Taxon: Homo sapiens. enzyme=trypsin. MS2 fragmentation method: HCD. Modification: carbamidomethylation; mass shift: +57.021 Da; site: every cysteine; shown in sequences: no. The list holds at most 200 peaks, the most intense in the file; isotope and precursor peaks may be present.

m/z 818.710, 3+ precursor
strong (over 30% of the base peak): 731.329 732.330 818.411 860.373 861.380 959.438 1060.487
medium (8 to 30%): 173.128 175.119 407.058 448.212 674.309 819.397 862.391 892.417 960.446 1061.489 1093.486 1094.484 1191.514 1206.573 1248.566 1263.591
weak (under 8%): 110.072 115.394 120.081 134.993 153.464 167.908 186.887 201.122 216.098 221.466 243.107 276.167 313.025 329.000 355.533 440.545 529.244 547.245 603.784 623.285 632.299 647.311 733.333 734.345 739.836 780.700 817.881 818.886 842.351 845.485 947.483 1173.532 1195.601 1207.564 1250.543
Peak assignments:
175.119,y1 +R
448.212,y4 +GSE
674.309,y6 +PE
731.329,y7 +G
860.373,y8 +E
959.438,y9 +V
1060.487,y10 +T
1191.514,y11 +M
1248.566,y12 +G
647.311,b6
734.345,b7 +S
892.417,b9 +SA
1093.486,b12 +SGG
547.245,b12++
1206.573,b13 +L
603.784,b13++
1263.591,b14 +G
632.299,b14++
216.098,y4-NH3++
842.351,y8-H2O
1173.532,y11-H2O
623.285,b14-H2O++
739.836,b16-NH3++
173.128,internal TV-CO
201.122,internal TV
732.330,y7 isotope
733.333,y7 2nd isotope
861.380,y8 isotope
862.391,y8 2nd isotope
960.446,y9 isotope
1061.489,y10 isotope
1094.484,b12 isotope
Best match: RNTSTSSSASGGLGMTVEGPEGSER 0.99
Modifications: none | Molecular formula: C95H160N32O42S | Monoisotopic mass: 2453.1089 Da | Bonds covered: 13 of 24 | Protein match: Early estrogen-induced gene 1 protein (EEIG1, Q5T9C2) | Organism: Homo sapiens | Order taken from the database: R1-S6, S8-A9, S10-G12, P20-E21, G22-E24